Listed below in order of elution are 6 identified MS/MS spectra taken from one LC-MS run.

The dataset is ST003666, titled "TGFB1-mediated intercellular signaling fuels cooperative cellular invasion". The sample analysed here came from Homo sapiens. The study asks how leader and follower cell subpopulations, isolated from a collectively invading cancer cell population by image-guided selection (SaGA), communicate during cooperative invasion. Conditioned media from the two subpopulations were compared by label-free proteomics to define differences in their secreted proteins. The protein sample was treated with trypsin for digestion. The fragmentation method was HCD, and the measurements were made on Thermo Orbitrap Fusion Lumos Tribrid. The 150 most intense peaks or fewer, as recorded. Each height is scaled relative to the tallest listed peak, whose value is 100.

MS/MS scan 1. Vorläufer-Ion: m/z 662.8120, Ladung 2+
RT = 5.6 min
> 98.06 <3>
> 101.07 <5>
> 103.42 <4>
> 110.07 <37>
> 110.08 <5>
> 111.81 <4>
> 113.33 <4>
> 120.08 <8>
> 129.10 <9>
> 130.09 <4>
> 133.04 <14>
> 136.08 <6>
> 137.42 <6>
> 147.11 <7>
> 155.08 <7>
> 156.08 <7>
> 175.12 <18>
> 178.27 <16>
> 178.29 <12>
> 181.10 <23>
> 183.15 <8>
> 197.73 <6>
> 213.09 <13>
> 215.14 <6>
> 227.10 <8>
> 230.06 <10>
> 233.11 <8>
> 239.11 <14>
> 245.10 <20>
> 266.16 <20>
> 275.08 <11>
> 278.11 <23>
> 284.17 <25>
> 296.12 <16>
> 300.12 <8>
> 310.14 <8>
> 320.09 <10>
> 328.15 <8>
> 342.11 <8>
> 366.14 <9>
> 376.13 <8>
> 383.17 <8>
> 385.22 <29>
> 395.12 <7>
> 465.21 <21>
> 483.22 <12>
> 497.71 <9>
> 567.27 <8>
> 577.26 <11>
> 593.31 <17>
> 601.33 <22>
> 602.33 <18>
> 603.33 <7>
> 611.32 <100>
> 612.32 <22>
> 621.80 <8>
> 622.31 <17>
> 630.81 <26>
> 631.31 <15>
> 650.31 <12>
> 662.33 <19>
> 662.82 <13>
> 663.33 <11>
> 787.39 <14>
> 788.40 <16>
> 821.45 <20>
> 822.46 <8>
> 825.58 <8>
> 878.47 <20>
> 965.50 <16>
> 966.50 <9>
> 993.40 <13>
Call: M(ox)PDSGPLPETHK
How sure: confident
Peak assignments:
147.11,y1
284.17,y2
385.22,y3
611.32,y5
821.45,y7
878.47,y8
965.50,y9
245.10,b2
129.10,y1-18
130.09,y1-17
266.16,y2-18
593.31,y5-18
181.10,b2-64
296.12,b3-64
342.11,b3-18
650.31,b7-64
630.81,precursor-64^2+
300.12,internal PDS
310.14,internal PET-18
328.15,internal PET
465.21,internal PETH
567.27,internal PDSGPL
110.07,imm(H)
612.32,y5 isotope
631.31,precursor-64^2+ isotope
822.46,y7 isotope
966.50,y9 isotope

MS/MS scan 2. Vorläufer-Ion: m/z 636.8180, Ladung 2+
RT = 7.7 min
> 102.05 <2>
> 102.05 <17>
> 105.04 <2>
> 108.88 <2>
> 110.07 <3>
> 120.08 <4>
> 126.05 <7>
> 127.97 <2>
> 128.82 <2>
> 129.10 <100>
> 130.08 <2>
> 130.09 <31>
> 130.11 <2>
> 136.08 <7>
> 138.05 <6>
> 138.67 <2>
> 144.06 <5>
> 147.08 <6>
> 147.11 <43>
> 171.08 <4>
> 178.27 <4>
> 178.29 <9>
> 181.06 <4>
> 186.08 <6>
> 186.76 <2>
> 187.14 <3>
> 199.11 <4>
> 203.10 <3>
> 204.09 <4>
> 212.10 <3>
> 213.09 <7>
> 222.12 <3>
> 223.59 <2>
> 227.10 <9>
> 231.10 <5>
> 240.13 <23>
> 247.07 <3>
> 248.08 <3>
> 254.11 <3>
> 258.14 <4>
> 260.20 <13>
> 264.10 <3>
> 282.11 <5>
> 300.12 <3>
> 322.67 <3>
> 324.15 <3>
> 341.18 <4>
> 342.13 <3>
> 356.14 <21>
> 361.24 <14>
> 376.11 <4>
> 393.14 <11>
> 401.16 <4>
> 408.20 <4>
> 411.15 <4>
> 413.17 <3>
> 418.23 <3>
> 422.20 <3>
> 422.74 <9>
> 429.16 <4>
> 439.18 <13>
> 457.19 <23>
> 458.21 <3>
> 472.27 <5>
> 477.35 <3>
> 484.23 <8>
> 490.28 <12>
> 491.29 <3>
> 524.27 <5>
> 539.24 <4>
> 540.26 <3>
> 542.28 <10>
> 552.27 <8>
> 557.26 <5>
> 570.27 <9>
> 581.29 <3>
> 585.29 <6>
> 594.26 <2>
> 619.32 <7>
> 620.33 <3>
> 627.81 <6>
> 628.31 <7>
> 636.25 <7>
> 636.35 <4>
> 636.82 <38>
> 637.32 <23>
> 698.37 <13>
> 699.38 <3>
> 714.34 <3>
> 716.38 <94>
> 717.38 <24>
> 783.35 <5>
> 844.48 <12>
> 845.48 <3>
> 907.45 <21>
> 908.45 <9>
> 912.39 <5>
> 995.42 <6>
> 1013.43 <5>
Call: (pyro)-QSTEKPEETLK
How sure: confident
Peak assignments:
147.11,y1
260.20,y2
361.24,y3
490.28,y4
619.32,y5
716.38,y6
844.48,y7
422.74,y7^2+
581.29,y10^2+
300.12,b3
429.16,b4
557.26,b5
783.35,b7
912.39,b8
1013.43,b9
129.10,y1-18
130.09,y1-17
472.27,y4-18
698.37,y6-18
181.06,b2-18
282.11,b3-18
411.15,b4-18
539.24,b5-18
995.42,b9-18
171.08,a2
627.81,precursor-18^2+
628.31,precursor-17^2+
636.82,precursor^2+
199.11,internal PE-28
203.10,internal TE-28
213.09,internal TE-18
227.10,internal PE
231.10,internal TE
240.13,internal EK-18
258.14,internal EK
356.14,internal PEE
457.19,internal PEET
570.27,internal PEETL
102.05,imm(E)
130.11,y1-18 isotope
491.29,y4 isotope
637.32,precursor^2+ isotope
699.38,y6-18 isotope
717.38,y6 isotope
845.48,y7 isotope

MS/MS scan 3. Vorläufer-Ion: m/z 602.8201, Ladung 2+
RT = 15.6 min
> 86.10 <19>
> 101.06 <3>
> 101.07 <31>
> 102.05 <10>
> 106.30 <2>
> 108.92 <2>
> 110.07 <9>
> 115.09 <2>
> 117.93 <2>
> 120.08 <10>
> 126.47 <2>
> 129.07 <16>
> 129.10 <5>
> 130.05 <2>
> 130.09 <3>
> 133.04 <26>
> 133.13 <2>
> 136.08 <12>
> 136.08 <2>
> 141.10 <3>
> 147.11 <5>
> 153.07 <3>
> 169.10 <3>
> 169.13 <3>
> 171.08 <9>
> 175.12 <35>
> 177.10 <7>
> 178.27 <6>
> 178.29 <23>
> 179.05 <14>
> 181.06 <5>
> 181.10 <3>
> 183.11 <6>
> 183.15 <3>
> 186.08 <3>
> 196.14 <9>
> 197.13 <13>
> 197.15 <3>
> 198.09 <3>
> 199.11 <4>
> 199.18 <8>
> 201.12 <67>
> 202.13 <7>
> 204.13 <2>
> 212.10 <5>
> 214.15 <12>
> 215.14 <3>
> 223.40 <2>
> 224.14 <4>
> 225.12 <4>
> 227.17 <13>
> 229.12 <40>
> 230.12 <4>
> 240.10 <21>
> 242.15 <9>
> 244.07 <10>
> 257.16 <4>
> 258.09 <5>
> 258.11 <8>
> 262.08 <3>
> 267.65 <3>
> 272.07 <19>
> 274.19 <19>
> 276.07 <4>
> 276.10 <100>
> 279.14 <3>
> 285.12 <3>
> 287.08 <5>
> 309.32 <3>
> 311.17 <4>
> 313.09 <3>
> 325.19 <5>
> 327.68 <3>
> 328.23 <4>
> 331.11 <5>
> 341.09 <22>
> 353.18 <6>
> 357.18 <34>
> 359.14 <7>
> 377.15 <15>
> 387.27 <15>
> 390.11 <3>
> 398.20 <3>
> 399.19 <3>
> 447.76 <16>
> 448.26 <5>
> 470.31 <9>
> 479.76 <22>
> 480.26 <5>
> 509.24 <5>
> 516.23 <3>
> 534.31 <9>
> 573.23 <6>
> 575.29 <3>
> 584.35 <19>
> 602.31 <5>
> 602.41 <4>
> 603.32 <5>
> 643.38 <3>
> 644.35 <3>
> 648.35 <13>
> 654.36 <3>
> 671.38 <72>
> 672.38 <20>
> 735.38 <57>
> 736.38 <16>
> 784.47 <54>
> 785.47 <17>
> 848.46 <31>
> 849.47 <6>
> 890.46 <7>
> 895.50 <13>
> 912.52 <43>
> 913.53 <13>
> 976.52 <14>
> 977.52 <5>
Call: VEQLSNM(ox)IVR
How sure: confident
Peak assignments:
175.12,y1
274.19,y2
387.27,y3
534.31,y4
648.35,y5
735.38,y6
848.46,y7
976.52,y8
229.12,b2
357.18,b3
257.16,y2-17
470.31,y4-64
584.35,y5-64
671.38,y6-64
784.47,y7-64
912.52,y8-64
479.76,y8-18^2+
201.12,a2
86.10,imm(L/I)
101.07,imm(Q)
102.05,imm(E)
202.13,a2 isotope
230.12,b2 isotope
480.26,y8-18^2+ isotope
672.38,y6-64 isotope
736.38,y6 isotope
785.47,y7-64 isotope
849.47,y7 isotope
913.53,y8-64 isotope
977.52,y8 isotope

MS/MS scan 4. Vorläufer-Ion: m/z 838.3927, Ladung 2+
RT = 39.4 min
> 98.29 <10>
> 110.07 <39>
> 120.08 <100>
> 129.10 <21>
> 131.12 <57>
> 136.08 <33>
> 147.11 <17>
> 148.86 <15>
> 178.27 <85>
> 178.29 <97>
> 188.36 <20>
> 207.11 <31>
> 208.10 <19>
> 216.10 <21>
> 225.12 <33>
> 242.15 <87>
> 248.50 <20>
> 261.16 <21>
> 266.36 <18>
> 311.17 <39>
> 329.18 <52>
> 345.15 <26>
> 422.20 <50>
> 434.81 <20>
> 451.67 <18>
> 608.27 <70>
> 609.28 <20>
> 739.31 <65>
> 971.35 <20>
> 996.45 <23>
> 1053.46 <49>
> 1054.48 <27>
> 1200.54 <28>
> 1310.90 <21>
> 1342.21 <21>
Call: LQSFFGGTVMGESGMK
How sure: confident
Peak assignments:
147.11,y1
422.20,y4
608.27,y6
739.31,y7
996.45,y10
1053.46,y11
1200.54,y12
242.15,b2
329.18,b3
129.10,y1-18
225.12,b2-17
311.17,b3-18
216.10,internal QS
120.08,imm(F)
609.28,y6 isotope

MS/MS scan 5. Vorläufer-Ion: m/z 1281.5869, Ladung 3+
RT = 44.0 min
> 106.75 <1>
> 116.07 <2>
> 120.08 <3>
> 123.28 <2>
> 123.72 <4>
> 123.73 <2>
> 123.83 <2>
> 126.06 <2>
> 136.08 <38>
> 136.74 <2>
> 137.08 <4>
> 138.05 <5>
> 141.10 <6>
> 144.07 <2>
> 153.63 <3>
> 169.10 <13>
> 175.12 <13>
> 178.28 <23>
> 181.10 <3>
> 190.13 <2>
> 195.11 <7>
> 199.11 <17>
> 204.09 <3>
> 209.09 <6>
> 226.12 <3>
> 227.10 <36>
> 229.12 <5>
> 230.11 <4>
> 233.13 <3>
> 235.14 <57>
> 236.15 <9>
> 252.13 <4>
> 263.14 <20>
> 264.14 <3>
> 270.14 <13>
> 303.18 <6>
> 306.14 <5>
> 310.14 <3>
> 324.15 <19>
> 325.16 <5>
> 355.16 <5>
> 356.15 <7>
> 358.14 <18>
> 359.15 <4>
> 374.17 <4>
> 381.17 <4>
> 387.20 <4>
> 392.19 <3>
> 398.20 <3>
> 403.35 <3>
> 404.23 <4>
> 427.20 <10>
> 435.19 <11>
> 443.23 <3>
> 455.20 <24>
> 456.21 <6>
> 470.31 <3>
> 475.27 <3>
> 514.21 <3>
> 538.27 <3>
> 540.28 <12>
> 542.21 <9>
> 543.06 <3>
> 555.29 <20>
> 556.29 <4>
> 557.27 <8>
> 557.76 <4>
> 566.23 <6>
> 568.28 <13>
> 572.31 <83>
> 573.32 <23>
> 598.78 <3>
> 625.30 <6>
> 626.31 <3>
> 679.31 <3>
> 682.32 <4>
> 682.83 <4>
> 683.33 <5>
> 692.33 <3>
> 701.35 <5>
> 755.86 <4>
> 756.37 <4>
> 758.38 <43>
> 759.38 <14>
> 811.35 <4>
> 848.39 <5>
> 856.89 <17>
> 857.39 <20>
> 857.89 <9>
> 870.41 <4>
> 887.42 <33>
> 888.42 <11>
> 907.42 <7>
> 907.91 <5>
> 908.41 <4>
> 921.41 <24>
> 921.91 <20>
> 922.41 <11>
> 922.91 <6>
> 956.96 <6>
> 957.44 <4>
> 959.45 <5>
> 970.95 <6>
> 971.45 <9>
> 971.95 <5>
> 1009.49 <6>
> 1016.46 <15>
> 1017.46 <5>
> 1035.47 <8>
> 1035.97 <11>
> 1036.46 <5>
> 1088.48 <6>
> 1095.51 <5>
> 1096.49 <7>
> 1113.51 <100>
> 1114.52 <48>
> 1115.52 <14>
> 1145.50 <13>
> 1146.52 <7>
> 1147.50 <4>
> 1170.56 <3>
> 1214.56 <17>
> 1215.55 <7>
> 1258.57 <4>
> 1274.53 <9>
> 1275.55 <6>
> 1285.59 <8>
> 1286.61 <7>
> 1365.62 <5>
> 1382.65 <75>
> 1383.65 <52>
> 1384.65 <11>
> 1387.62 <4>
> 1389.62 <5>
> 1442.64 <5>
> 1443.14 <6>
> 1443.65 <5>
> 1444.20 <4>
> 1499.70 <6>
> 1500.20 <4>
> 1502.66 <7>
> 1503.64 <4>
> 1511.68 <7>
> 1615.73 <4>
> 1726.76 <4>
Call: YVEPPEMIGPMRPEQFSDEVEPATPEEGEPATQR
How sure: confident
Peak assignments:
175.12,y1
303.18,y2
404.23,y3
475.27,y4
572.31,y5
701.35,y6
758.38,y7
887.42,y8
557.27,y10^2+
1214.56,y11
1285.59,y12
1382.65,y13
1511.68,y14
870.41,y16^2+
971.45,y18^2+
1442.64,y26^2+
263.14,b2
392.19,b3
959.45,b8
1016.46,b9
1113.51,b10
1365.62,b24^2+
387.20,y3-17
555.29,y5-17
1096.49,y10-17
598.78,y11-18^2+
683.33,y13-17^2+
374.17,b3-18
568.28,b5-18
1095.51,b10-18
692.33,b12-17^2+
235.14,a2
141.10,internal PA-28
169.10,internal PA
181.10,internal TP-18
195.11,internal PP
199.11,internal TP
209.09,internal EP-18
227.10,internal EP
229.12,internal VE
230.11,internal TQ
252.13,internal PAT-18
270.14,internal PAT
306.14,internal EPP-18
324.15,internal EPP
355.16,internal PEQ
356.15,internal PEE
358.14,internal PEM
398.20,internal PATQ
455.20,internal PPEM
542.21,internal PEEGE
625.30,internal PPEMIG
120.08,imm(F)
136.08,imm(Y)
137.08,imm(Y) isotope
236.15,a2 isotope
264.14,b2 isotope
325.16,internal EPP isotope
359.15,internal PEM isotope
556.29,y5-17 isotope
557.76,y10^2+ isotope
573.32,y5 isotope
626.31,internal PPEMIG isotope
759.38,y7 isotope
888.42,y8 isotope
971.95,y18^2+ isotope
1017.46,b9 isotope
1114.52,b10 isotope
1115.52,b10 2nd isotope
1286.61,y12 isotope
1383.65,y13 isotope
1384.65,y13 2nd isotope
1443.14,y26^2+ isotope
1443.65,y26^2+ 2nd isotope

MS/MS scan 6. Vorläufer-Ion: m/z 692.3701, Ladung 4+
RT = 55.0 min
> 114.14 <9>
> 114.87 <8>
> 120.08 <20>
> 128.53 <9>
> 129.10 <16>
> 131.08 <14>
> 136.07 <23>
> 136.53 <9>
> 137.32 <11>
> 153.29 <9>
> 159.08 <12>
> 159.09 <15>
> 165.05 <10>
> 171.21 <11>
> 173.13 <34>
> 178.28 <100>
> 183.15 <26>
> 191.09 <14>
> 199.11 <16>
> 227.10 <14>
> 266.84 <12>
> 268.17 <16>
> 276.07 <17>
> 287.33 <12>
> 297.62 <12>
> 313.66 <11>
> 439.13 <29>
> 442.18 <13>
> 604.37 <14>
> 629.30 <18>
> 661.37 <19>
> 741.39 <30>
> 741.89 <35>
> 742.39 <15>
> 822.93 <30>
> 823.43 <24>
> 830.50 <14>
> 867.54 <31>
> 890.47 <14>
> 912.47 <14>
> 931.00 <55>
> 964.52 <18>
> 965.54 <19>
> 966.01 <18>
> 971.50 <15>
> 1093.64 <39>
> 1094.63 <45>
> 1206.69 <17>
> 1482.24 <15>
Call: SAGWNIPIGLLYC(cam)DLPEPRKPLEK
How sure: fairly confident
Peak assignments:
867.54,y7
1093.64,y9
741.39,y12^2+
822.93,y13^2+
964.52,y16^2+
159.08,b2
629.30,b6
129.10,y1-18
131.08,a2
268.17,internal PIG
439.13,internal YC(cam)D
136.07,imm(Y)
159.09,imm(W)
741.89,y12^2+ isotope
742.39,y12^2+ 2nd isotope
823.43,y13^2+ isotope
1094.63,y9 isotope